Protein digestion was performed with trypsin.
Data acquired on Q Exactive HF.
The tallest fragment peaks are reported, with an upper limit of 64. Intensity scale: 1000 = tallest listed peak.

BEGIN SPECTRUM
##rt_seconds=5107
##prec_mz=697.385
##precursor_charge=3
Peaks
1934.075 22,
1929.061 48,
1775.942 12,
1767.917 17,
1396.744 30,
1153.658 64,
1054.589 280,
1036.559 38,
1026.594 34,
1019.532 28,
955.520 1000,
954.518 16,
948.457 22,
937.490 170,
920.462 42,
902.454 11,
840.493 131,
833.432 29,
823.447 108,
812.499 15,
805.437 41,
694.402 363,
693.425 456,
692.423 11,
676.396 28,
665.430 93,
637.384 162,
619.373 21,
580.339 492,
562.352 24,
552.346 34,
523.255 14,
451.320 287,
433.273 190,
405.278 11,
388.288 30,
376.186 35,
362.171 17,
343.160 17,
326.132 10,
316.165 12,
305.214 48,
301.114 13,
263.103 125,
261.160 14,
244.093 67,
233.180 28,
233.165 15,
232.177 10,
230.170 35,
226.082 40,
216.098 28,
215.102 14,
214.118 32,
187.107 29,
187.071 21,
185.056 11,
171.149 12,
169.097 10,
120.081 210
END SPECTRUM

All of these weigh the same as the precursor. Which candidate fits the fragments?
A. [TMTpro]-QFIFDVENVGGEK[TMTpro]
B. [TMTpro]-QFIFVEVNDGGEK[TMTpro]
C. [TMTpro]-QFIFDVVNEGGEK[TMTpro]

Candidate C, [TMTpro]-QFIFDVVNEGGEK[TMTpro].

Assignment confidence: 0.99
Labelled peaks: 451.320 is y1; 637.384 is y3; 694.402 is y4; 823.447 is y5; 937.490 is y6; 1036.559 is y7; 433.273 is b1; 580.339 is b2; 693.425 is b3; 840.493 is b4; 955.520 is b5; 1054.589 is b6; 1153.658 is b7; 1396.744 is b9; 562.352 is y2-H2O; 619.373 is y3-H2O; 805.437 is y5-H2O; 920.462 is y6-NH3; 1019.532 is y7-NH3; 676.396 is b3-NH3; 405.278 is a1; 552.346 is a2; 665.430 is a3; 812.499 is a4; 1026.594 is a6; 187.071 is int. EG; 187.107 is int. DV-CO; 214.118 is int. VN; 215.102 is int. DV; 216.098 is int. NE-CO; 226.082 is int. NE-H2O; 233.165 is int. FI-CO; 244.093 is int. NE; 261.160 is int. FI; 263.103 is int. FD; 301.114 is int. NEG; 343.160 is int. VNE; 362.171 is int. FDV; 376.186 is int. IFD; 523.255 is int. FIFD; 120.081 is F immonium; 305.214 is tag ion